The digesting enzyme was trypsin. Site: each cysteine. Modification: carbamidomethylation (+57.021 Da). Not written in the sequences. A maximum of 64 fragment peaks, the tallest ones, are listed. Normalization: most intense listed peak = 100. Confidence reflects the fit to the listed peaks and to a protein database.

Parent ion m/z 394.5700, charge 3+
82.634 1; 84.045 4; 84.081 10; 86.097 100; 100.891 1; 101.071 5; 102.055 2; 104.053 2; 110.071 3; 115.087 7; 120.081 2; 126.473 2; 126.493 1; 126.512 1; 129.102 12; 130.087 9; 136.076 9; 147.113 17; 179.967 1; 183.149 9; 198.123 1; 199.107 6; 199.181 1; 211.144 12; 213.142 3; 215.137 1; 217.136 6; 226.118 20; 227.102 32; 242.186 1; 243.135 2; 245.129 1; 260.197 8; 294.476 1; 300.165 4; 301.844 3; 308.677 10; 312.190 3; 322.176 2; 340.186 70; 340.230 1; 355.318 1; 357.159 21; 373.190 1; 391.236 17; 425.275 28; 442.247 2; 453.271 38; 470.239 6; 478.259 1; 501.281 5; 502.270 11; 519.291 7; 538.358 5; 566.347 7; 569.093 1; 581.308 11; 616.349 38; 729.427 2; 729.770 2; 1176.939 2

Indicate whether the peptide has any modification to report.
No modifications to list.

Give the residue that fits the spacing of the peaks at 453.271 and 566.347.
For a gap of 113.076, the match is leucine or isoleucine (L/I), with residue mass 113.084.

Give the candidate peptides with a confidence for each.
IPEIIPQMLK
Conf.: firm

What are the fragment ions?
84.045 (imm E-H2O), 84.081 (imm K-NH3), 86.097 (imm L/I), 101.071 (imm Q), 102.055 (imm E), 104.053 (imm M), 129.102 (y1-H2O), 130.087 (y1-NH3), 147.113 (y1), 183.149 (a2), 198.123 (int(PQ-CO)), 199.107 (int(PE-CO)), 211.144 (b2), 215.137 (int(EI-CO)), 217.136 (int(ML-CO)), 226.118 (int(PQ)), 227.102 (int(PE)), 242.186 (y2-H2O), 243.135 (int(EI)), 245.129 (int(ML)), 260.197 (y2), 300.165 (y5-NH3++), 308.677 (y5++), 312.190 (a3), 322.176 (b3-H2O), 340.186 (b3), 357.159 (int(PQM)), 373.190 (int(QML)), 391.236 (y3), 425.275 (a4), 453.271 (b4), 470.239 (int(IPQM)), 501.281 (y4-H2O), 502.270 (y4-NH3), 519.291 (y4), 538.358 (a5), 566.347 (b5), 616.349 (y5), 729.427 (y6)

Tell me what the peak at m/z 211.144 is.
It is b2 at m/z 211.144: the first 2 residues (IP), charge 1+.

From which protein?
Isoleucine--tRNA ligase, cytoplasmic (SMACR_07812, A0A8S8ZH26), residues 415 to 424.